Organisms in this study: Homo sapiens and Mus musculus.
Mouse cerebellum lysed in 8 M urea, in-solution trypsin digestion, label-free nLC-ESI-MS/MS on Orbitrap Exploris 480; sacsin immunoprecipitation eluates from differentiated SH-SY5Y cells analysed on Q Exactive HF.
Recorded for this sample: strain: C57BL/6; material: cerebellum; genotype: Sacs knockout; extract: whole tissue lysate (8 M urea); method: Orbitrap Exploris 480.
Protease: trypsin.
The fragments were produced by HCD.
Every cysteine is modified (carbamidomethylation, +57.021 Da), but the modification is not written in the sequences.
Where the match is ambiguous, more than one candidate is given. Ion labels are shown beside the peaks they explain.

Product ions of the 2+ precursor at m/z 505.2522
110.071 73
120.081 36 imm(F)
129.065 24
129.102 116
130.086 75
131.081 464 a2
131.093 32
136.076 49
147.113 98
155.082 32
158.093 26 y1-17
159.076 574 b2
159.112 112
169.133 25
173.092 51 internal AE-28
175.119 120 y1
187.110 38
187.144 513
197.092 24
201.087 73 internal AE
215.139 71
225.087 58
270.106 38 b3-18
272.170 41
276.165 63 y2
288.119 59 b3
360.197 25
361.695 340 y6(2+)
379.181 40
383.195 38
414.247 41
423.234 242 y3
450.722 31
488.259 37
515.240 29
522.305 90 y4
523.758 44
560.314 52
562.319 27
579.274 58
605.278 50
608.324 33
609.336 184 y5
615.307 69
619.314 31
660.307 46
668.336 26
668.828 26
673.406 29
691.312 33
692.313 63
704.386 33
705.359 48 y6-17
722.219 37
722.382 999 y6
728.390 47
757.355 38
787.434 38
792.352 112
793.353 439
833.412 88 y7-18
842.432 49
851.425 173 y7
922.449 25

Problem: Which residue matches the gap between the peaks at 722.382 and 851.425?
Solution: The gap comes to 129.043. The residue that fits is glutamate (E), residue mass 129.043.

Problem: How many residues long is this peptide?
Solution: Its length is 9 residues.

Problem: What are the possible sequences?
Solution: SAEP[+15.9949]SVFTR
Confidence in the match: good

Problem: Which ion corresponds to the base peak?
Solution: The peak at m/z 722.382 comes from y6, that is, the last 6 residues (PSVFTR), charge 1+.

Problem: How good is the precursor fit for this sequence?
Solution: A theoretical m/z of 505.2511 puts the error at +2.2 ppm.

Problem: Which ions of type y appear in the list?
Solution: y1, y2, y3, y4, y5, y6 and y7.

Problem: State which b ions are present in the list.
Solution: b2 and b3.